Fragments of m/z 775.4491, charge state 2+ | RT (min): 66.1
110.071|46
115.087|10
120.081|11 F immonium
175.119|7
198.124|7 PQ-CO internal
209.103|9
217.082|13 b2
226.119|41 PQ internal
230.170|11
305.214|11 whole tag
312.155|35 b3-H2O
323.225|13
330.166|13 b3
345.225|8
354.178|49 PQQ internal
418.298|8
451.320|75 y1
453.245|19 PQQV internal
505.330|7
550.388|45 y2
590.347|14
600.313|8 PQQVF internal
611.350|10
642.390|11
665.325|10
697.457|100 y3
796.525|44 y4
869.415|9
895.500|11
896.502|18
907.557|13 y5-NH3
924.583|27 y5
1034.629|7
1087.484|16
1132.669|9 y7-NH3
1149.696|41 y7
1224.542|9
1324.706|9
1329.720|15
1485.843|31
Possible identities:
1. DTIAPQQVFVK[TMTpro], probability 99%
Mods: a TMTpro tag on K11
Theoretical neutral mass: 1548.8836 Da
Precursor mass error: +0.0 ppm
Explained intensity: 66%
Bond coverage: 8 of 10
Source protein: Protein associated with LIN7 2, MAGUK p55 family member (Pals2, B5DFE0)
Protein's organism: Rattus norvegicus
Measured neutral mass: 1548.884 Da

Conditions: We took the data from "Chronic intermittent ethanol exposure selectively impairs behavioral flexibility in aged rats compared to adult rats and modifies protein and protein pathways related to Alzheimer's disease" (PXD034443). Sample: Rattus norvegicus. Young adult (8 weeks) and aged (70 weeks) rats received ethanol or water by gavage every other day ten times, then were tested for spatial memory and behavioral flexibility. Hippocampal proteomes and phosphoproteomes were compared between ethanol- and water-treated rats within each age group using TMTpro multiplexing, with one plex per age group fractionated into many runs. Recorded for this sample: material: hippocampus; time: young adult (8 weeks old at start); tmt mix: ethanol gavage and water gavage rats; fraction: 22. Digestion enzyme: trypsin. Tandem mass spectra were obtained on Q Exactive HF.